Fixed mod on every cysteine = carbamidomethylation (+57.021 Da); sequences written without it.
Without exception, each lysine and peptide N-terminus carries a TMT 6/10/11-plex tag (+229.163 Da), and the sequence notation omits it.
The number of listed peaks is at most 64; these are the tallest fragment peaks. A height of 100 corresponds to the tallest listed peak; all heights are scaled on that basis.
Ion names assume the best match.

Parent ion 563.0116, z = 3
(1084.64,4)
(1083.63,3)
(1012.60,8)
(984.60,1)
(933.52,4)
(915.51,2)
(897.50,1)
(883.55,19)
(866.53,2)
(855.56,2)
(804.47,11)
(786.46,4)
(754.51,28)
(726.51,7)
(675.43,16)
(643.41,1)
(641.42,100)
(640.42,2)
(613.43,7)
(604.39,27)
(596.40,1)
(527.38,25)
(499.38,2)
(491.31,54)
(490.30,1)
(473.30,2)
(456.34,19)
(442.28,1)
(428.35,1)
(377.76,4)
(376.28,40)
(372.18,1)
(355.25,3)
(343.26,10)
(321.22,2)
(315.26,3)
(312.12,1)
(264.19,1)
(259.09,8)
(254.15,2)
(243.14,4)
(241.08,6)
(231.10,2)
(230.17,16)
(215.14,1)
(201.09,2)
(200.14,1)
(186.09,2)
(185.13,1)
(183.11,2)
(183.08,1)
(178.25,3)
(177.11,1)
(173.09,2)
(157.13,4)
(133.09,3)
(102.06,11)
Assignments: y1+ = 376.28, y2+ = 491.31, y3+ = 604.39, y4+ = 675.43, y5+ = 804.47, y6+ = 933.52, b1+ = 343.26, b2+ = 456.34, b3+ = 527.38, b4+ = 641.42, b5+ = 754.51, b6+ = 883.55, b7+ = 1012.60, b8+ = 1083.63, y2-H2O+ = 473.30, y5-H2O+ = 786.46, y6-H2O+ = 915.51, b6-NH3+ = 866.53, a1+ = 315.26, a2+ = 428.35, a3+ = 499.38, a4+ = 613.43, a5+ = 726.51, a6+ = 855.56, a7+ = 984.60, LA-CO internal = 157.13, EA-CO internal = 173.09, EA-H2O internal = 183.08, LA internal = 185.13, AN internal = 186.09, EA internal = 201.09, IE-CO internal = 215.14, EE-CO internal = 231.10, EE-H2O internal = 241.08, IE internal = 243.14, EE internal = 259.09, IEE internal = 372.18, imm E = 102.06, whole tag = 230.17, b8+ M+1 = 1084.64
Interpretation: LLANIEEALDK, firm, 99%
Modified residues: only the fixed ones | Molecular formula: C70[13C]8H133N15[15N]2O23 | Precursor error: +9.5 ppm | Backbone bonds with an ion: 10 of 10 | Protein: Citrate lyase alpha chain (Dhaf_4206, B8FTX1) | Measured neutral mass: 1686.013 Da | Order not shown by the fragments: none

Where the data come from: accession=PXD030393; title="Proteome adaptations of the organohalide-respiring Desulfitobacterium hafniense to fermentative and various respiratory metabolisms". This sample is of Desulfitobacterium hafniense DCB-2 origin. Conditions of this sample: strain: DCB-2; material: cells; extract: OFF-Gel peptide fraction; fraction: 01. The protein sample was treated with trypsin for digestion. Instrument used: Orbitrap Fusion Lumos. Fragmentation used: HCD.